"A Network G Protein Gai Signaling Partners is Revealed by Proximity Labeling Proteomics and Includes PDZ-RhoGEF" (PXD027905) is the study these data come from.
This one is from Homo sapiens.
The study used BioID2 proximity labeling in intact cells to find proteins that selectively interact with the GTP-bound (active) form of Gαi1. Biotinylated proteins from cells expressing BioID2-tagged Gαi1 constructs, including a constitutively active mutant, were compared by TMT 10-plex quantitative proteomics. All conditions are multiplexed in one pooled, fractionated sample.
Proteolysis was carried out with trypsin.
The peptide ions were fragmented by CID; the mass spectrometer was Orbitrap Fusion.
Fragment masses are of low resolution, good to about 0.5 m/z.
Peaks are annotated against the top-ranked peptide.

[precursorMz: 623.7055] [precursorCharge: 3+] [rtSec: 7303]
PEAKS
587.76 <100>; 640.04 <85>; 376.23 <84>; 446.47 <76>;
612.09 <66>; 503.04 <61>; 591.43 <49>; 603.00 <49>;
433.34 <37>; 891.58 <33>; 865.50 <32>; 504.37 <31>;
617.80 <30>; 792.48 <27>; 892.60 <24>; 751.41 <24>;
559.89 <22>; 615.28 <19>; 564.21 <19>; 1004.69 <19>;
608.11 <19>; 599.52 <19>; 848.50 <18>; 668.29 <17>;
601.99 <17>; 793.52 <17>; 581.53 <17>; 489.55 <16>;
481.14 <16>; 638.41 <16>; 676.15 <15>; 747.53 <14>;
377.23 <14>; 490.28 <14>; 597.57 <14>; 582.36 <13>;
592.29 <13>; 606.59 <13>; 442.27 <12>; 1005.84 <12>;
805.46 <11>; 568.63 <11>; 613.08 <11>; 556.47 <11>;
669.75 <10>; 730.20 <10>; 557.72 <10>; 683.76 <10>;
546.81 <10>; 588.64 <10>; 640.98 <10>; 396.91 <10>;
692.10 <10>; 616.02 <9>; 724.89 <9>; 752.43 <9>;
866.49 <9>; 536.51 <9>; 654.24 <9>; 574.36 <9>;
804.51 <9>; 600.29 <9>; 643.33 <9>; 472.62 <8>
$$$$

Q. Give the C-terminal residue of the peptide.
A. K (lysine).

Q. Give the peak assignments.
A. 376.23: y1; 377.23: y1 iso1; 396.91: b6^2; 433.34: y5^2; 442.27: b2; 446.47: b7^2; 503.04: b8^2; 504.37: y2; 559.89: b9^2; 574.36: y3-17; 591.43: y3; 592.29: y3 iso1; 617.80: precursor-18^3; 640.04: b10^2; 747.53: b12^2; 751.41: y4; 752.43: y4 iso1; 792.48: b6; 793.52: b6 iso1; 865.50: y5; 866.49: y5 iso1; 891.58: b7; 1004.69: b8; 1005.84: b8 iso1

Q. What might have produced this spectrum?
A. (+229.16)-VIGPPVVLNC(+57.02)SQK(+229.16)
Confidence: 0.99

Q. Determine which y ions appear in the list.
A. y1, y2, y3, y4 and y5.